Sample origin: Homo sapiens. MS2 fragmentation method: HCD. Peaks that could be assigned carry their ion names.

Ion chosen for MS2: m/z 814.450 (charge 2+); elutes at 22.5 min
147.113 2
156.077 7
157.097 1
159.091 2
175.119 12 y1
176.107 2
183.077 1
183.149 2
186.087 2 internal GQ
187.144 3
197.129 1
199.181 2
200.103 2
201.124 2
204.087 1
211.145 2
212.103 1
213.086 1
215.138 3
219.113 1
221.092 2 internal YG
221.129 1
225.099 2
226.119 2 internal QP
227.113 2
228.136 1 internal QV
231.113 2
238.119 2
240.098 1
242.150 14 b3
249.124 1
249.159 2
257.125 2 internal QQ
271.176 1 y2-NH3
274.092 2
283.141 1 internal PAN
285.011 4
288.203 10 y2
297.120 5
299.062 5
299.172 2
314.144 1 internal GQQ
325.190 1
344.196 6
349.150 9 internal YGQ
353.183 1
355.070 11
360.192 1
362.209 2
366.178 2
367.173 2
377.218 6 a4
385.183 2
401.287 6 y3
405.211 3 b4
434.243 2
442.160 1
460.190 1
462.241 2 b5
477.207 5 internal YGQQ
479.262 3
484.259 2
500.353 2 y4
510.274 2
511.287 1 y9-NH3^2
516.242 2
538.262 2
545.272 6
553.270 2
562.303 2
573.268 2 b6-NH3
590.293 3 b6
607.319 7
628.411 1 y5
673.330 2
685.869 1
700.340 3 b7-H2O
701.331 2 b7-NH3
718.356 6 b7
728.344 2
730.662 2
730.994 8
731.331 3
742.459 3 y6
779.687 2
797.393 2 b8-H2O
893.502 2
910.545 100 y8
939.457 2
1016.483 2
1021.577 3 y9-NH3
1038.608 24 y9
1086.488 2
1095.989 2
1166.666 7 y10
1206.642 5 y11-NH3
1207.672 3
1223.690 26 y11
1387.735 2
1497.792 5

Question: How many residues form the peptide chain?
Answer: It contains 15 residues.

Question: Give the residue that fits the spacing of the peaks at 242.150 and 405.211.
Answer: They sit 163.061 apart, and that matches tyrosine (Y) (residue mass 163.063).

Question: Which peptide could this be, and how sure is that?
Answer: AGLYGQQPANQVIIR (99%)

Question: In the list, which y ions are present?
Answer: y1, y2, y3, y4, y5, y6, y8, y9, y10 and y11.

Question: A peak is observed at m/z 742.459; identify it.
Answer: Assignment for m/z 742.459: y6, i.e. the last 6 residues (NQVIIR), charge 1+.